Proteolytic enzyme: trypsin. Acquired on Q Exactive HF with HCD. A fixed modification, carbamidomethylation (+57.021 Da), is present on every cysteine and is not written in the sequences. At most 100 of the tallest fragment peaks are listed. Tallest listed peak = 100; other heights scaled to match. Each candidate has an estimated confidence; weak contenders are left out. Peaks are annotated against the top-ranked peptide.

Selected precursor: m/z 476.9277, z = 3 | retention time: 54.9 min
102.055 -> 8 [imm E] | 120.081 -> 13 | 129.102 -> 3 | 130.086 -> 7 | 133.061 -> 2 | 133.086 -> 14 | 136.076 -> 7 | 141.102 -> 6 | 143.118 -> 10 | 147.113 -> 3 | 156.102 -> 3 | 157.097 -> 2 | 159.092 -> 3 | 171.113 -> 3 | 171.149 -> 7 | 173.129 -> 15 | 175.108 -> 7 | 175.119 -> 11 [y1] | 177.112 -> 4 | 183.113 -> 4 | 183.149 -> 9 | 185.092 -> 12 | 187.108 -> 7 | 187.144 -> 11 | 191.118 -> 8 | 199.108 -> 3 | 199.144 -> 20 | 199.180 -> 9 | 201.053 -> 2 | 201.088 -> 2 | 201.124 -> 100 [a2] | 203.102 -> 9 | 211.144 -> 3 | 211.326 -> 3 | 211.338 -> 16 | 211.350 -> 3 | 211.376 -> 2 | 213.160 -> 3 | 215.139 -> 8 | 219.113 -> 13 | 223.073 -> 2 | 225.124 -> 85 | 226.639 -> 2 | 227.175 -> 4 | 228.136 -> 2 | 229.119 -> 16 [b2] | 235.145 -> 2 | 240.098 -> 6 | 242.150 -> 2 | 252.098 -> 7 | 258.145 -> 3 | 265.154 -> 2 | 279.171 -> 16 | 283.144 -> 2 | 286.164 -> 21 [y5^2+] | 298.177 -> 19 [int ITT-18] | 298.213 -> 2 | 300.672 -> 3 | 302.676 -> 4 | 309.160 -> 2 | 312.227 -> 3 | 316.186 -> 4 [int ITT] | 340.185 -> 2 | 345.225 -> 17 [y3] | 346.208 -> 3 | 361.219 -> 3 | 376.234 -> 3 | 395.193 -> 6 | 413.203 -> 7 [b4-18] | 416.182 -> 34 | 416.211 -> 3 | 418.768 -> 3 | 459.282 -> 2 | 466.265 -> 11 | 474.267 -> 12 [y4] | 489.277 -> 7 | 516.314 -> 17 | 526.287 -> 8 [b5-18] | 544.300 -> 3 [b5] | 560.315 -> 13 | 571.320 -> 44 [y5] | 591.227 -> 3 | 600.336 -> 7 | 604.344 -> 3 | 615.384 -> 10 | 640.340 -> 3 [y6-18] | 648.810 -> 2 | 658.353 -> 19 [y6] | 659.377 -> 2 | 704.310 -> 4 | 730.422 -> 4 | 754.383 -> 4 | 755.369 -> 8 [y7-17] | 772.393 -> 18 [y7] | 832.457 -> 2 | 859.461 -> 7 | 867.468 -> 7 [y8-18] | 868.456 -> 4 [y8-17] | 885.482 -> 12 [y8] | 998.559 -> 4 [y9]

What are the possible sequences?
DITTLLNSPEGLR, firm

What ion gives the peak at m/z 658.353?
m/z 658.353 is y6: the last 6 residues (SPEGLR), charge 1+.

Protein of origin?
Adenine phosphoribosyltransferase (apt, P73935), residues 22 to 34.

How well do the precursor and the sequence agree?
The calculated m/z equals 476.9279; accordingly, the error equals -0.5 ppm.